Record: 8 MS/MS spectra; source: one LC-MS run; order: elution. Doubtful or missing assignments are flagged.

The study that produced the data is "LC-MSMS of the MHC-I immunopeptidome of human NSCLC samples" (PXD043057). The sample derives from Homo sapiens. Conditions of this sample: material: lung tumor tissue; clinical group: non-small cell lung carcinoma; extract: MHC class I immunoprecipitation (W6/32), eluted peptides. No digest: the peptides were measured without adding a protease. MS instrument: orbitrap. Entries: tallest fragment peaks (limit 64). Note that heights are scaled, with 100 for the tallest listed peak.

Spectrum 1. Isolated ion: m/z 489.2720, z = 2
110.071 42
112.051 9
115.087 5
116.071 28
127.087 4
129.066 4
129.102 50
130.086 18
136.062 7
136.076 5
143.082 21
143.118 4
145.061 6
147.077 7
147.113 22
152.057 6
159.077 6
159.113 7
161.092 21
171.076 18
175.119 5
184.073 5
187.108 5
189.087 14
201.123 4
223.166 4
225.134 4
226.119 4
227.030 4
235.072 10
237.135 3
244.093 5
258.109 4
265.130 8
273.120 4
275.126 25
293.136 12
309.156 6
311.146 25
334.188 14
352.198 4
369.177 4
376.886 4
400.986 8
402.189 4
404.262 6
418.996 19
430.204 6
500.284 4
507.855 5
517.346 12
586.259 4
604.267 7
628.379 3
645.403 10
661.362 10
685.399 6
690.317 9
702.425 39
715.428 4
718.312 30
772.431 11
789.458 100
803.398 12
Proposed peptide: STSGQIRTK 0.99
Molecular formula: C39H72N14O15
Theoretical neutral mass: 976.5302 Da
Taxon: Homo sapiens
Precursor neutral mass: 976.529 Da
Peak identities: y7 = 789.458; y1-H2O = 129.102; y6 = 702.425; y1 = 147.113; a2 = 161.092; b2-H2O = 171.076; y1-NH3 = 130.086; b2 = 189.087; y4 = 517.346; y7-NH3 = 772.431; y5 = 645.403; y3 = 404.262; y6-NH3 = 685.399; b3-H2O = 258.109; SGQ internal = 273.120; y5-NH3 = 628.379

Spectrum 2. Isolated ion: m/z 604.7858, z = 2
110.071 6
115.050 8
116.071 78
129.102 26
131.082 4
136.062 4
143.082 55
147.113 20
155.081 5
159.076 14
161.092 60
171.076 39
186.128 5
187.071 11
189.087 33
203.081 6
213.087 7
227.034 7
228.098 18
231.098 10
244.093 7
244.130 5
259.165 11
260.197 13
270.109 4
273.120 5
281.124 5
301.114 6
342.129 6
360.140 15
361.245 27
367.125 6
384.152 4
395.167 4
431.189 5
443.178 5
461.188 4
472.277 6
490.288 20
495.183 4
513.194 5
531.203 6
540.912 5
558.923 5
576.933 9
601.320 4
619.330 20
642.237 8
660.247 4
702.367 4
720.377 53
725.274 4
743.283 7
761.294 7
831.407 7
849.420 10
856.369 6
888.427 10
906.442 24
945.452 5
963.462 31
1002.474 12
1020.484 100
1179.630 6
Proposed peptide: STGGGETEETLK 0.99
Molecular formula: C48H81N13O23
Theoretical neutral mass: 1207.5568 Da
Taxon: Homo sapiens
Precursor neutral mass: 1207.557 Da
Peak identities: y10 = 1020.484; a2 = 161.092; y6 = 720.377; b2-H2O = 171.076; b2 = 189.087; y9 = 963.462; y3 = 361.245; y1-H2O = 129.102; y8 = 906.442; y4 = 490.288; y1 = 147.113; y5 = 619.330; b3-H2O = 228.098; ETE internal = 360.140; TG internal = 159.076; y2 = 260.197; y10-H2O = 1002.474; GE internal = 187.071; y7 = 849.420; ET internal = 231.098; y8-H2O = 888.427; GG internal = 115.050; GGE internal = 244.093; ET-H2O internal = 213.087; y7-H2O = 831.407; ETE-H2O internal = 342.129; y4-H2O = 472.277; GGGE internal = 301.114; TGGG internal = 273.120; y9-H2O = 945.452; TEET internal = 461.188; TG-CO internal = 131.082; y6-H2O = 702.367; y5-H2O = 601.320

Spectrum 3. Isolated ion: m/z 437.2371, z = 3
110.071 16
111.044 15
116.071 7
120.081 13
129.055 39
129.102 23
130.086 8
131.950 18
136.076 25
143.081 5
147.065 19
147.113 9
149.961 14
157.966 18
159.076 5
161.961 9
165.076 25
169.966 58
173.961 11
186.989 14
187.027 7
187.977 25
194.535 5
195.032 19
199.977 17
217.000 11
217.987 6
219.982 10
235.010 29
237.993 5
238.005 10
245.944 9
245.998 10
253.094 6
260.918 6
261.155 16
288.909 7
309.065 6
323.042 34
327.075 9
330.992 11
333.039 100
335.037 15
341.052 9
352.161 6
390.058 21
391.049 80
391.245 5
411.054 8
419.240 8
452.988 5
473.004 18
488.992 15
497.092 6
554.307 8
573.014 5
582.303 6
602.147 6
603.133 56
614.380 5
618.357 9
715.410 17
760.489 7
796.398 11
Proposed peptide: STM(ox)VDVRVMKK 0.35; else other 0.65
Precursor neutral mass: 1308.689 Da
Peak identities: y1-H2O = 129.102; y1 = 147.113; y1-NH3 = 130.086; y6 = 760.489; b10 2+ = 582.303

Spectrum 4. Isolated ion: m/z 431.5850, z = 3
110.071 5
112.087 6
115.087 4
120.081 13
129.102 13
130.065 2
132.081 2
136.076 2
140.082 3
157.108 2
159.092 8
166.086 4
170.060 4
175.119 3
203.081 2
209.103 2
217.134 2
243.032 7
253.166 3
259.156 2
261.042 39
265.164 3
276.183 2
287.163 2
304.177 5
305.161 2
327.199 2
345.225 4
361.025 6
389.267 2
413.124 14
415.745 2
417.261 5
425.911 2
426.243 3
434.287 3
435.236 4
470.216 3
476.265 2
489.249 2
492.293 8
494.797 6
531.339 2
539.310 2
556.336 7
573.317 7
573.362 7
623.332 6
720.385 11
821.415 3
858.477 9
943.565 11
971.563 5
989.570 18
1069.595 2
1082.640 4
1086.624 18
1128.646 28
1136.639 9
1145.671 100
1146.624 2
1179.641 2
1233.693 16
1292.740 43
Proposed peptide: unknown
Precursor neutral mass: 1291.733 Da

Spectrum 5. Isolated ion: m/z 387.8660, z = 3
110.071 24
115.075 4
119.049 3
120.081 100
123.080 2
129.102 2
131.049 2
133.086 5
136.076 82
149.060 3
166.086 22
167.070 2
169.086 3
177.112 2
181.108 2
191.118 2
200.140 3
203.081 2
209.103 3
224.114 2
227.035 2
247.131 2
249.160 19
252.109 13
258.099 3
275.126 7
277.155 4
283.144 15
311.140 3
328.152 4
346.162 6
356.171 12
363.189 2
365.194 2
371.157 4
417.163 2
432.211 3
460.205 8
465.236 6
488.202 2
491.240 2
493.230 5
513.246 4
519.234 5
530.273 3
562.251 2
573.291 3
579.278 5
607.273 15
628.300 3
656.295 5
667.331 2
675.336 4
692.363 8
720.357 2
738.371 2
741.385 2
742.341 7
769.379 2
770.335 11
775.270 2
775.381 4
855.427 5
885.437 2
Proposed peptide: LYFAHHNLF 0.75; else YLFAHNHLF 0.25
Precursor neutral mass: 1160.576 Da
Peak identities under the best match: imm(F) = 120.081; imm(Y) = 136.076; imm(H) = 110.071; y1 = 166.086; a2 = 249.160; YF-CO internal = 283.144; HN internal = 252.109; FAH internal = 356.171; AHHN internal = 460.205; HH internal = 275.126; AHH internal = 346.162; YFAH internal = 519.234; FAHH internal = 493.230; b2 = 277.155; y4-NH3 = 513.246; y4 = 530.273; YF internal = 311.140; AH internal = 209.103; HN-CO internal = 224.114; HH-CO internal = 247.131; AH-CO internal = 181.108; a6 = 741.385; b6 = 769.379; HNL internal = 365.194; y5 = 667.331; y6 = 738.371; y7 = 885.437

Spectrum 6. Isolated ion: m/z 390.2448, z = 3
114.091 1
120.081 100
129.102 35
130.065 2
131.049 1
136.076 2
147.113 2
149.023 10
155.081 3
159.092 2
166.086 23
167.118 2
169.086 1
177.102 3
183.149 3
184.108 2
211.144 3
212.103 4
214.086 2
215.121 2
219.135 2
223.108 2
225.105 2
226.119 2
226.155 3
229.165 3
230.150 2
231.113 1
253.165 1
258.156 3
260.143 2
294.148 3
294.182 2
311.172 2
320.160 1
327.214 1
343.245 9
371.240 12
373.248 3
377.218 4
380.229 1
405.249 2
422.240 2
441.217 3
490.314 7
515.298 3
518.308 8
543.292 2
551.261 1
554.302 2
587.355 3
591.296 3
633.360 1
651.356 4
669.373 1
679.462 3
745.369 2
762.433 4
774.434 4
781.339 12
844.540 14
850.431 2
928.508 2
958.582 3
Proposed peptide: LPNPKRLLAF 0.90
Molecular formula: C56H93N15O12
Theoretical neutral mass: 1167.7128 Da
Taxon: Homo sapiens
Precursor neutral mass: 1167.713 Da
Peak identities: imm(F) = 120.081; y1 = 166.086; y7 = 844.540; PN internal = 212.103; PK internal = 226.155; y8 = 958.582; b2 = 211.144; a2 = 183.149; PKRLLA internal = 679.462; b4 = 422.240; PN-CO internal = 184.108

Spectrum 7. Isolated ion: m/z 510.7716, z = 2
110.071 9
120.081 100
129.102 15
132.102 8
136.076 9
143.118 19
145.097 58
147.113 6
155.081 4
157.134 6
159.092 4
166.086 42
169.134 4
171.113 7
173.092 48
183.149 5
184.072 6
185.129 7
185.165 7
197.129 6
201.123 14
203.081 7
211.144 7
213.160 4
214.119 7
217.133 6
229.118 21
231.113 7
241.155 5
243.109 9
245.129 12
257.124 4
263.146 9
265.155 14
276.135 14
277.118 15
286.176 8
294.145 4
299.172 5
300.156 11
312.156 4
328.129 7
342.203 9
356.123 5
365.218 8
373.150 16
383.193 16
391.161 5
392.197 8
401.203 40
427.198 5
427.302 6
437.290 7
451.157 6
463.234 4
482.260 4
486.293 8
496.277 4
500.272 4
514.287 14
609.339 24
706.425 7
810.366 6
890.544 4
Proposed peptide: TALDIVNQF 0.99
Molecular formula: C46H73N11O15
Theoretical neutral mass: 1019.5288 Da
Taxon: Homo sapiens
Precursor neutral mass: 1019.529 Da
Peak identities: imm(F) = 120.081; a2 = 145.097; b2 = 173.092; y1 = 166.086; b4 = 401.203; LD internal = 229.118; b4-H2O = 383.193; y2-NH3 = 277.118; y2-H2O = 276.135; LD-CO internal = 201.123; b5 = 514.287; ALD internal = 300.156; NQ internal = 243.109; LDI internal = 342.203; b3 = 286.176; a5 = 486.293; IV-CO internal = 185.165; VN internal = 214.119; AL internal = 185.129; AL-CO internal = 157.134; y3-NH3 = 391.161; IV internal = 213.160; b2-H2O = 155.081; b5-H2O = 496.277; y2 = 294.145

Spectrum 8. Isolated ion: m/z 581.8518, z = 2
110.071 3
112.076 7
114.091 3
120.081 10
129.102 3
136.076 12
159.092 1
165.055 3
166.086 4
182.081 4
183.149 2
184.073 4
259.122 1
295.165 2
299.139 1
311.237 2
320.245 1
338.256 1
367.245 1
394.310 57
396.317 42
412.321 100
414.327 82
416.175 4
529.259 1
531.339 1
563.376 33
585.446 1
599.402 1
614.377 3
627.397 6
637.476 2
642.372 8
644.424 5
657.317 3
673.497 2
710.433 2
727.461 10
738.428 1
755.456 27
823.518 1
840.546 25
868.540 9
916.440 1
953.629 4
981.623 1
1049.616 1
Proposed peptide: IPRIFQILY 0.99
Molecular formula: C58H91N13O12
Theoretical neutral mass: 1161.6910 Da
Taxon: Homo sapiens
Precursor neutral mass: 1161.689 Da
Peak identities: b6 = 755.456; a7 = 840.546; imm(Y) = 136.076; imm(F) = 120.081; a6 = 727.461; b7 = 868.540; b5 = 627.397; y1 = 182.081; a8 = 953.629; a2 = 183.149; y2 = 295.165; b6-NH3 = 738.428; b3 = 367.245; y8 = 1049.616; a5 = 599.402; b8 = 981.623